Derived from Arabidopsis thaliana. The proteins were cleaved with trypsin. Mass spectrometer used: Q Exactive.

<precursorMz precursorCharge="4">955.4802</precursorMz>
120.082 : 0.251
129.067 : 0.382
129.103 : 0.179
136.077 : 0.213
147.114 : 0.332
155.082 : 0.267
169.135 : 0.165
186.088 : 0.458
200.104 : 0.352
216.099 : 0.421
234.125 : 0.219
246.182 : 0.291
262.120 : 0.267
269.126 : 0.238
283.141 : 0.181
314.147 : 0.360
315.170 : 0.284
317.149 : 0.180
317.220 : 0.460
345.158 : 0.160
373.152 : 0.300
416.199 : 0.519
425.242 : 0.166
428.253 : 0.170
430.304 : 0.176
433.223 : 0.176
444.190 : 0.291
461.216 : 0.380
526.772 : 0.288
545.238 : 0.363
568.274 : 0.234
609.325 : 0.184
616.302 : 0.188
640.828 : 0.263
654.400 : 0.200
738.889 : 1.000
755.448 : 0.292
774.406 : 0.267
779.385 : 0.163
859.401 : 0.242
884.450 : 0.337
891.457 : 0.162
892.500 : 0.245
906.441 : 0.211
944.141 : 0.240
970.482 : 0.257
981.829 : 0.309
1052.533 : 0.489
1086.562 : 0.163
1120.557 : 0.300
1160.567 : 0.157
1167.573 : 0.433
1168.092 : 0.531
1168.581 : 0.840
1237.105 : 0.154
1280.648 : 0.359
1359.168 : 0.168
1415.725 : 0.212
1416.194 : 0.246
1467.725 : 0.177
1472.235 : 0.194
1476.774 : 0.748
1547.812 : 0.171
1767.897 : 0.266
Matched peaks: 120.082 immonium F, 129.067 b2, 129.103 y1-18, 136.077 immonium Y, 147.114 y1, 155.082 PG internal, 186.088 AN internal, 200.104 b3, 216.099 SQ internal, 234.125 NF-28 internal, 246.182 y2, 262.120 NF internal, 283.141 PGQ internal, 314.147 b4, 315.170 SQV internal, 317.149 TSQ internal, 317.220 y3, 425.242 PVLD internal, 428.253 SQVI internal, 430.304 y4, 433.223 a5, 444.190 b5-17, 461.216 b5, 526.772 y9(2+), 545.238 b6-17, 568.274 PGQIGN[Deamidated] internal, 640.828 y11(2+), 654.400 y6, 738.889 y13(2+), 755.448 y7, 774.406 y14(2+), 859.401 b9-17, 884.450 y16(2+), 892.500 y8, 906.441 y25(3+), 944.141 y26(3+), 970.482 y18(2+), 981.829 y27(3+), 1052.533 y9, 1086.562 y30(3+), 1167.573 y10, 1168.092 y22(2+), 1280.648 y11, 1359.168 y25(2+), 1467.725 b14-17, 1472.235 y27(2+), 1476.774 y13, 1547.812 y14, 1767.897 y16
Possible sequences:
1. GAANFTSQVIIMNHPGQIGN[Deamidated]GYAPVLDC[Carbamidomethyl]HTSHIAVK | 95%
Molecular formula: C167H260N48O51S2
Calculated mass: 3817.8668 Da
Precursor error: +6.5 ppm
Backbone bonds with an ion: 23 of 35
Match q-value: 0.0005
Observed mass: 3817.892 Da
Order not fixed by the main ion series: G1-A2, S7-V9, M12-H14, P15-I18, G19-N20, G21-Y22, P24-V25, S31-H32